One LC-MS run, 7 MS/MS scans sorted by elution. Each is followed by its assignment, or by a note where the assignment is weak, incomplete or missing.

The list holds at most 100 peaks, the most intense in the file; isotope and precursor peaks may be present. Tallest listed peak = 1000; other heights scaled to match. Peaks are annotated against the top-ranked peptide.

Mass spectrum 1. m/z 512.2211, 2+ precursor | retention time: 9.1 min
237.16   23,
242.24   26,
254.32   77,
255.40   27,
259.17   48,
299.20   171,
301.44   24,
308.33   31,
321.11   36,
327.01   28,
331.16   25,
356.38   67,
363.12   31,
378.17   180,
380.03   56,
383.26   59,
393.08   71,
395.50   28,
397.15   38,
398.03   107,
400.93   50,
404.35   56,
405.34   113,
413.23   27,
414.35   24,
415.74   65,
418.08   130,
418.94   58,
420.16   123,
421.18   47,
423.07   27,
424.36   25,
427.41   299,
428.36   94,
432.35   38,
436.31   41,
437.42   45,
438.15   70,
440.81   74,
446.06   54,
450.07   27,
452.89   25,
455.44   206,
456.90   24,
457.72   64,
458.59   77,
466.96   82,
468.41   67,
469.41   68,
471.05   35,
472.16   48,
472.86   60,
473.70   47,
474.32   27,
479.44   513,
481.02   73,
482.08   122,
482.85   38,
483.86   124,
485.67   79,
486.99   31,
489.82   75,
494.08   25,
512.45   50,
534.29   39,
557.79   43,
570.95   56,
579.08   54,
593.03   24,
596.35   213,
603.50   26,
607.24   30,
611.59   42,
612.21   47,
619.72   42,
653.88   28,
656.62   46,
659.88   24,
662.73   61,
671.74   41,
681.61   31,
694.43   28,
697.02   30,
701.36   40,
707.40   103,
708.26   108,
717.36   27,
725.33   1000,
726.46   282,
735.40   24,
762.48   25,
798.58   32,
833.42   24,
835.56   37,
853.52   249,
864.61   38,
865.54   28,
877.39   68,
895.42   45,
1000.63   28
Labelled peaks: b2 at 299.20, y3 at 436.31, y4 at 596.35, y5-18 at 707.40, y5-17 at 708.26, y5 at 725.33, y5 M+1 at 726.46, b6 at 877.39
Leading candidate: LK[+57.0215]EC[+57.0215]C[+57.0215]EK
Assignment confidence: 40%
Other contenders: [+57.0215]-IKEC[+57.0215]C[+57.0215]EK, probability 30%; anything else, probability 30%

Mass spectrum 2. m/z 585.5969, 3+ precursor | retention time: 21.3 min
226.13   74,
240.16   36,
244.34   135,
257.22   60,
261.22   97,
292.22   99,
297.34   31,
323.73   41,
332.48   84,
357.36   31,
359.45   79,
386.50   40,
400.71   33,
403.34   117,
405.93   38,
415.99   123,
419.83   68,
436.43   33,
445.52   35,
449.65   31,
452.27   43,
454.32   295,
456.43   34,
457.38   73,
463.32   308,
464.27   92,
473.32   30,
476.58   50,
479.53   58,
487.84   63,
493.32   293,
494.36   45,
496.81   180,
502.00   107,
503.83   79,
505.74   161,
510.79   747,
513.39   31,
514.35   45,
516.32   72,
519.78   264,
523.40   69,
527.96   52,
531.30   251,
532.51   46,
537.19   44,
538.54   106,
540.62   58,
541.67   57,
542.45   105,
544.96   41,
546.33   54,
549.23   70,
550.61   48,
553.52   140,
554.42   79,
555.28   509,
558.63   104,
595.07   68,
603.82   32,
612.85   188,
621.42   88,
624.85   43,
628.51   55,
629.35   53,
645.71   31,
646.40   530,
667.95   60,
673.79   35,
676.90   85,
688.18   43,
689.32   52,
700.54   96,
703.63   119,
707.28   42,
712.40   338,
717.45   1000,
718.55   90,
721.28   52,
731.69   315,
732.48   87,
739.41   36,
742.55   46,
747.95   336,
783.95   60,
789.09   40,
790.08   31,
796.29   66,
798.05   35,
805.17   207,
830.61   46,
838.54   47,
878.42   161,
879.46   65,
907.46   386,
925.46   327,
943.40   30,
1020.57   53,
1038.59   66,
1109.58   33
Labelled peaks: no ion series assigned
Leading candidate: unidentified

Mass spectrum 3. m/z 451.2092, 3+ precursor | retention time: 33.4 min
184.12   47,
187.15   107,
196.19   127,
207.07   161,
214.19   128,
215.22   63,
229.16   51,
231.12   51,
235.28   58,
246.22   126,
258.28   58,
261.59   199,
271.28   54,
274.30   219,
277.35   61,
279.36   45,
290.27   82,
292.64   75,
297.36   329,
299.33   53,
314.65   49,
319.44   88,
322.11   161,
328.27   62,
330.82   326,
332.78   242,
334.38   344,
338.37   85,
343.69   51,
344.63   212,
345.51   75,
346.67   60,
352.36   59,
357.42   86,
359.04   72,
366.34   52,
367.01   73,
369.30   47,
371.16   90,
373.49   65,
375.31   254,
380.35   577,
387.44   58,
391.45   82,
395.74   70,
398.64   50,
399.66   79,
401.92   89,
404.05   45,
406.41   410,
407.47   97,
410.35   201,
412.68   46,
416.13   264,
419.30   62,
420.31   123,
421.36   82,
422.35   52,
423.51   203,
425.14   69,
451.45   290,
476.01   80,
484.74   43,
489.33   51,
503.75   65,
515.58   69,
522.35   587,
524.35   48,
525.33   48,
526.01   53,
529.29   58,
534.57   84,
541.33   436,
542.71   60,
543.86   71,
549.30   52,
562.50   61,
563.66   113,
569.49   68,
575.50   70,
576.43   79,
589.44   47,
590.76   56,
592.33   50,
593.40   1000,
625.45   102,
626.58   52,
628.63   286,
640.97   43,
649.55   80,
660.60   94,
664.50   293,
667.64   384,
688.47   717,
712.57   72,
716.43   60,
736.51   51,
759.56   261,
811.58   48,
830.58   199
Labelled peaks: y5^2 at 297.36, y3 at 375.31, b5^2 at 380.35, y4 at 522.35, y5 at 593.40
Leading candidate: RC[+57.0215]H[+57.0215]TM[+15.9949]AFVTR
Assignment confidence: 40%
Other contenders: [+57.0215]-RC[+57.0215]HTM[+15.9949]AFVTR, probability 15%; anything else, probability 45%

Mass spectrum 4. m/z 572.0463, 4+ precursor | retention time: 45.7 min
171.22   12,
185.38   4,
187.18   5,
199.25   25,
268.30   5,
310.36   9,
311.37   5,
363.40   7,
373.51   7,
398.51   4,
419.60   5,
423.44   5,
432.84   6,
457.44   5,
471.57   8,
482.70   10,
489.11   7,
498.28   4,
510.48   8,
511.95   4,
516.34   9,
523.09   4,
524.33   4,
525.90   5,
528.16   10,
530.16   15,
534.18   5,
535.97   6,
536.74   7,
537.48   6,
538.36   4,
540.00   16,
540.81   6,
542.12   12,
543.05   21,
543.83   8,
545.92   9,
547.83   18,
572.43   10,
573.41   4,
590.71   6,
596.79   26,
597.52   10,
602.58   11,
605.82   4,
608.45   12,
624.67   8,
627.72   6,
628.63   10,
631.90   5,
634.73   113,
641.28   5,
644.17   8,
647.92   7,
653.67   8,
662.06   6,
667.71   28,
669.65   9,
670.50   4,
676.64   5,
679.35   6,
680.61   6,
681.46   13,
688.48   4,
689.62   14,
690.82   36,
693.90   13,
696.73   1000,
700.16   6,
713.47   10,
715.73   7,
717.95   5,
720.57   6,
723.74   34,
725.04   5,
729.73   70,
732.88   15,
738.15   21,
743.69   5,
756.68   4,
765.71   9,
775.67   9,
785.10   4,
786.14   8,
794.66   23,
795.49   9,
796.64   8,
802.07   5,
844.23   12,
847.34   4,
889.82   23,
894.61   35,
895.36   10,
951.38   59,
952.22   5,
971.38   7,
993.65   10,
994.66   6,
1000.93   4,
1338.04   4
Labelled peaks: b2 at 199.25, y15^3 at 634.73, y16^3 at 667.71, y17^3 at 696.73, y11^2 at 738.15, y14^2 at 894.61, y15^2 at 951.38
Leading candidate: VVSVLTVLHQDWLNGKE[+57.0215]YK
Assignment confidence: 50%
Other contenders: VVSVLTVLHQDWLNGK[+57.0215]EYK, probability 15%; anything else, probability 35%

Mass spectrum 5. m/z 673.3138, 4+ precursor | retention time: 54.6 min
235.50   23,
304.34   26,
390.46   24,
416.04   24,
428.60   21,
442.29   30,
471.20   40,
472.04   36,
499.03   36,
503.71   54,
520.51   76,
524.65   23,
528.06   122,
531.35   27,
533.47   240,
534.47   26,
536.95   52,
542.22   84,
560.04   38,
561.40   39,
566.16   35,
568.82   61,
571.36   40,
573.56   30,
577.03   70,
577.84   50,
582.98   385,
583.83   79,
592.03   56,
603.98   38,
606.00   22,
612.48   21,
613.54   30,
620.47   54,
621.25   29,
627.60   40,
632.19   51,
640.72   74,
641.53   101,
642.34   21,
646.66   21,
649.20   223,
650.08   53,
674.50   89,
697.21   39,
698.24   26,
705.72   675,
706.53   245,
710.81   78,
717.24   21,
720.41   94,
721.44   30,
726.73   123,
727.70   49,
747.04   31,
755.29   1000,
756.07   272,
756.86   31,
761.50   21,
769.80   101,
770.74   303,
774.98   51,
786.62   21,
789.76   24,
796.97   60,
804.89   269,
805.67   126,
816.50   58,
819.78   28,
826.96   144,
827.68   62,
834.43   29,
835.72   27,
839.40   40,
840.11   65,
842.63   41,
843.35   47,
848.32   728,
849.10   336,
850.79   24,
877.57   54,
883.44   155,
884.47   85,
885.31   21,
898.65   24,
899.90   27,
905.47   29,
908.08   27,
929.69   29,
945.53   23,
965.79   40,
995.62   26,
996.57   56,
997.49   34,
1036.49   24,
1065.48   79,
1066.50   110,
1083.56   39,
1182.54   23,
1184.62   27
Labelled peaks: y9^2 at 533.47, b9^2 at 542.22, b11^2 at 641.53, y13^2 at 705.72, y14^2 at 755.29, b17-18^2 at 883.44, b9 at 1083.56, b10 at 1182.54
Leading candidate: WPLDTDADM[+15.9949]VVSVGTASKELKDFK with a sodium ion in place of a proton (+21.982 Da); the site is not settled
Assignment confidence: 85%
Other contenders: anything else, probability 15%

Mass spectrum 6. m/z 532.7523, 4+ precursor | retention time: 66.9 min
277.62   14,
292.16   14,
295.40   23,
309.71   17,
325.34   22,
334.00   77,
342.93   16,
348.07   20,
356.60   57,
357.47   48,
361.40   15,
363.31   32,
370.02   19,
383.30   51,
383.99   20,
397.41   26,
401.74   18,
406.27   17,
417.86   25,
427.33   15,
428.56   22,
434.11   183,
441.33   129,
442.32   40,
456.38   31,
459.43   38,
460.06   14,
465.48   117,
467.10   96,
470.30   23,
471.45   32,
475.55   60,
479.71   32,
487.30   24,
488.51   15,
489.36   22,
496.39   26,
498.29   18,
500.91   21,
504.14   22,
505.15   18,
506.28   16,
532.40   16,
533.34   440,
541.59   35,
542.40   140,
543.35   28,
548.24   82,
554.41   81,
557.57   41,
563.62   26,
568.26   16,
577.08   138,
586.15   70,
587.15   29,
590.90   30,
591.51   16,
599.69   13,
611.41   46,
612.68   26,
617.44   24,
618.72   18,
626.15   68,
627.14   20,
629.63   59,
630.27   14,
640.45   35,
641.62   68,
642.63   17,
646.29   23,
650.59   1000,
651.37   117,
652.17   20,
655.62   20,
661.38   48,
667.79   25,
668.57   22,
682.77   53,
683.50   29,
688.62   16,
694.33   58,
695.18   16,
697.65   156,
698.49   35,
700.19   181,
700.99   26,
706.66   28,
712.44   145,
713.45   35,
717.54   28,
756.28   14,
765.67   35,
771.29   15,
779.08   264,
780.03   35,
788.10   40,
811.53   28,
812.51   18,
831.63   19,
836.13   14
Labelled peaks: b7^2 at 434.11, y3 at 441.33, y3 M+1 at 442.32, y4 at 554.41, y5 at 717.54, b13-18^2 at 779.08
Leading candidate: ELDRDTVFALVNYIFFK, carrying a calcium ion in place of two protons (+37.947 Da) at an undetermined site
Assignment confidence: 90%
Other contenders: nothing close

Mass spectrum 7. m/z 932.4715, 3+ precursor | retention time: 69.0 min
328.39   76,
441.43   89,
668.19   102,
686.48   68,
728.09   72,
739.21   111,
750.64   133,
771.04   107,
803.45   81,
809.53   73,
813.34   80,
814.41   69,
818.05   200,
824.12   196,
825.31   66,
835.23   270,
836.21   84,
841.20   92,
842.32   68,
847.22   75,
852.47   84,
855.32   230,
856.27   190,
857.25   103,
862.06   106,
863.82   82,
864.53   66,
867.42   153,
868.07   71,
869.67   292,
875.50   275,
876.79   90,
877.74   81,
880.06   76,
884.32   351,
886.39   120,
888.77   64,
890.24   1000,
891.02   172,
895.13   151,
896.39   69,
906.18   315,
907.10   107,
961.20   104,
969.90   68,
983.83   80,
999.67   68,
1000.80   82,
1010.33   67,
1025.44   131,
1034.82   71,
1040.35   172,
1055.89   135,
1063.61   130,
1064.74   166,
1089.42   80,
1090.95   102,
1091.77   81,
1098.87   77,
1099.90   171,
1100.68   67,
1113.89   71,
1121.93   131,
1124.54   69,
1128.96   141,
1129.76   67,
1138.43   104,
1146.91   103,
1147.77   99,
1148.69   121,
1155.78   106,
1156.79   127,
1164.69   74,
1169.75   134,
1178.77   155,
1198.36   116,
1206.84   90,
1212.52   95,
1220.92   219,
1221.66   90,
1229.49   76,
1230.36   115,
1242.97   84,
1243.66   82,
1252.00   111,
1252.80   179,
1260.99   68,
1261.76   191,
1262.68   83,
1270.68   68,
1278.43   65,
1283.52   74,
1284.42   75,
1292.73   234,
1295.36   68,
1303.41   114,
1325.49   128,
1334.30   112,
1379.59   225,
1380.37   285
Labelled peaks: y3 or b4 at 441.43, b11^2 or b6 at 668.19, y6-18 at 813.34, y21^3 at 862.06, b15-18^2 at 868.07, b9 or y8-18 at 1025.44, b18^2 at 1040.35, y17^2 at 1064.74, b19^2 at 1121.93, y18^2 at 1128.96, b10-17 at 1164.69, b21^2 at 1252.00, y10 at 1261.76, y10 M+1 at 1262.68, b22^2 at 1325.49
Leading candidate: IVDLVKELDRDTVFALVNYIFFK, carrying a calcium ion in place of two protons (+37.947 Da) at an undetermined site
Assignment confidence: 90%
Other contenders: nothing close

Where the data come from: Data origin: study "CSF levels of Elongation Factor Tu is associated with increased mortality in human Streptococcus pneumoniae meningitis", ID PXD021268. Source organism: Homo sapiens. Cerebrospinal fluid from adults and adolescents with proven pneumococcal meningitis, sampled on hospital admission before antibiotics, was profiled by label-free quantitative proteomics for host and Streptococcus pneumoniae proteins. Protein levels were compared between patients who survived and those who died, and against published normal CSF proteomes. Experimental condition: material: cerebrospinal fluid; clinical group: pneumococcal meningitis; time: hospital admission, before antibiotics. Proteolysis: trypsin. Spectra were acquired by CID fragmentation; the instrument was LTQ Orbitrap. Low-resolution MS/MS; allow 0.5 m/z on fragment masses.